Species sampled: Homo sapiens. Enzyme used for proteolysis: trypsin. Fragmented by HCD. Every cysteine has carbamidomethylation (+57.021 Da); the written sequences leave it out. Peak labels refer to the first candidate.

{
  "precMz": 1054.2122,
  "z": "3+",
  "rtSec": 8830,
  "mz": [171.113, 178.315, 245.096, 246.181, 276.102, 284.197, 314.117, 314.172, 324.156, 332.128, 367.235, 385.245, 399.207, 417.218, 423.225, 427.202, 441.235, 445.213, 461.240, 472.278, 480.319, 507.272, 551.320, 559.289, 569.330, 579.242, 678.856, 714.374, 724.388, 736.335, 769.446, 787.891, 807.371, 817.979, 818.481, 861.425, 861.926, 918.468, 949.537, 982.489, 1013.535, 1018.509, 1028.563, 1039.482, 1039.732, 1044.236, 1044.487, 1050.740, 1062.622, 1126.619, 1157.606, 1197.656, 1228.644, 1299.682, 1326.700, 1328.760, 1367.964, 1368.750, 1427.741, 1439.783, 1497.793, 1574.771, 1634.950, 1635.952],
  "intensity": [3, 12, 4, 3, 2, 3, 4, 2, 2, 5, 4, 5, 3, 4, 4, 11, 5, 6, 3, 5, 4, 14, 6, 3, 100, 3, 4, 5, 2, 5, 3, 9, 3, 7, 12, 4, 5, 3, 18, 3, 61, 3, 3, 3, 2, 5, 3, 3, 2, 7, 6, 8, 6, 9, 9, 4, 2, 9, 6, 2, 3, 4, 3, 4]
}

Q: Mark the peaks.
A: 246.181: y2 +VK; 472.278: y4 +PE; 569.330: y5 +P; 769.446: y7 +SI; 1013.535: y9 +PM[Oxidation]; 507.272: y9^2+; 1126.619: y10 +I; 1197.656: y11 +A; 1326.700: y12 +E; 1439.783: y13 +L; 171.113: b2 +AV; 284.197: b3 +L; 385.245: b4 +T; 1028.563: b10; 1157.606: b11 +E; 1228.644: b12 +A; 1299.682: b13 +A; 678.856: b14^2+ +G; 1427.741: b15 +A; 714.374: b15^2+; 1574.771: b16 +M[Oxidation]; 787.891: b16^2+; 861.425: b17^2+ +F; 982.489: b19^2+ +LE; 551.320: y5-H2O; 949.537: y9-CH4SO; 1062.622: y10-CH4SO; 367.235: b4-H2O; 480.319: b5-H2O; 724.388: b7-H2O; 245.096: internal-PM[Oxidation]; 276.102: internal-GAM[Oxidation]; 314.117: internal-PM[Oxidation]S-H2O; 314.172: internal-LEA; 324.156: internal-PPE; 332.128: internal-PM[Oxidation]S; 423.225: internal-PPEV; 445.213: internal-IPM[Oxidation]S; 461.240: internal-FLEA; 861.926: b17^2+ M+1

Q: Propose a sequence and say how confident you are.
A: AVLTIDEKGTEAAGAM[Oxidation]FLEAIPM[Oxidation]SIPPEVK
Confidence in the match: 99%

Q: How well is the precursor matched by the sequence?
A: Calculation gives m/z 1054.2101, hence an error of +2.0 ppm.

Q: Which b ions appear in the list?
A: b2, b3, b4, b10, b11, b12, b13, b14, b15, b16, b17 and b19.

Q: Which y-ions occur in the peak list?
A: y2, y4, y5, y7, y9, y10, y11, y12 and y13.